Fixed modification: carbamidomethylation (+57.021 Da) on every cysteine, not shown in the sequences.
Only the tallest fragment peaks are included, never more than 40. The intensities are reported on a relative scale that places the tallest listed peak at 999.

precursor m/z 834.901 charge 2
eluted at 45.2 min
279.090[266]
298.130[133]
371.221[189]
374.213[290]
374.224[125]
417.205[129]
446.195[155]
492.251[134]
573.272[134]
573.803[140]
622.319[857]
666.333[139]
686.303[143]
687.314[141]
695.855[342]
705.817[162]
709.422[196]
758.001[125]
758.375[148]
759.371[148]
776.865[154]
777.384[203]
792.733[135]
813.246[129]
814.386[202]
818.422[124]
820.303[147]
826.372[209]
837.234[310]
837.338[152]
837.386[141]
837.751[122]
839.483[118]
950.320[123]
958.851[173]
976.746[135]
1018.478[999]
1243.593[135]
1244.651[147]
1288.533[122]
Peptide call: DYFPKPYPNTEAAR
Match confidence: high
Mods: none; Molecular formula: C77H109N19O23; Intensity explained: 33%; Cleavages seen: 6 of 13; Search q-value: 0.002; Specificity: one end was not made by the enzyme; Residues whose order the peaks leave open: P6-Y7, P8-R14
Matched peaks: y10^2 at 573.803 | y11^2 at 622.319 | y12^2 at 695.855 | y7 at 758.375 | y13^2 at 777.384 | y9 at 1018.478

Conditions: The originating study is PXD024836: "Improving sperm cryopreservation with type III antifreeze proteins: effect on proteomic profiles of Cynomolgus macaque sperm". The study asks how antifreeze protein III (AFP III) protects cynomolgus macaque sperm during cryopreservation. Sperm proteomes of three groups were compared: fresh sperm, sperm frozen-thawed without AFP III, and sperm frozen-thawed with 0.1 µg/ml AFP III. Washed sperm were sonicated in lysis buffer, and protein was quantified by BCA and digested with trypsin. Peptides were separated on a 25 cm C18 column with a nanoElute UHPLC and analysed label-free on a timsTOF Pro in PASEF mode. Sample details: organism: Macaca fascicularis; material: sperm. The proteins underwent trypsin digestion. What were the spectra measured on? timsTOF Pro.